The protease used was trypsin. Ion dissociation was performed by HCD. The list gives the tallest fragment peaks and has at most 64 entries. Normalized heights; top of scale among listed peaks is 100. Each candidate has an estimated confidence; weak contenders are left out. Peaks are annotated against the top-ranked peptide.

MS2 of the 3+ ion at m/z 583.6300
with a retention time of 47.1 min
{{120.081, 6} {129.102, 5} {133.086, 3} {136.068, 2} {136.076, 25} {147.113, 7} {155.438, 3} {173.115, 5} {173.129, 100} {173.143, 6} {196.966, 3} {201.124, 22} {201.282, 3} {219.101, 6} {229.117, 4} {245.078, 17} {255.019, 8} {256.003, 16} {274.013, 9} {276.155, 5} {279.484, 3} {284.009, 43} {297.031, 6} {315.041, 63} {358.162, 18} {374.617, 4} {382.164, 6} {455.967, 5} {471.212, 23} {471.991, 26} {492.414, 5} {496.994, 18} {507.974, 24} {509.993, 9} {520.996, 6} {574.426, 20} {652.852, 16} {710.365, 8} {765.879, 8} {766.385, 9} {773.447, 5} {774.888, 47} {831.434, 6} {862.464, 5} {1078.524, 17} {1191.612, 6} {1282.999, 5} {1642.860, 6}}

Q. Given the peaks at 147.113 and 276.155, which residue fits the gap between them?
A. A gap of 129.042 fits glutamate (E), residue mass 129.043.

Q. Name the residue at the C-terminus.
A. Lysine, symbol K.

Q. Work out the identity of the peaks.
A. 173.129 = a2; 774.888 = y13^2; 201.124 = b2; 358.162 = internal LED; 1078.524 = y9; 652.852 = y11^2; 766.385 = y13-H2O^2 isotope; 710.365 = y12^2; 765.879 = y13-H2O^2; 147.113 = y1; 831.434 = y14^2; 1191.612 = y10; 276.155 = y2; 129.102 = y1-H2O

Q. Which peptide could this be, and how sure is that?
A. SLEDLLSEKQ[Deamidated]ESLEK
Match probability: 99%

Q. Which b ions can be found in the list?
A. b2.

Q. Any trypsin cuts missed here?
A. Missed cleavage count: 1; located after K9.

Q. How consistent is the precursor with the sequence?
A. Compared with the calculated m/z (583.6315), the error amounts to -2.6 ppm.

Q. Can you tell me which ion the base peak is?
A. mz=173.129; ion=a2; description=the first 2 residues (SL), charge 1+, minus CO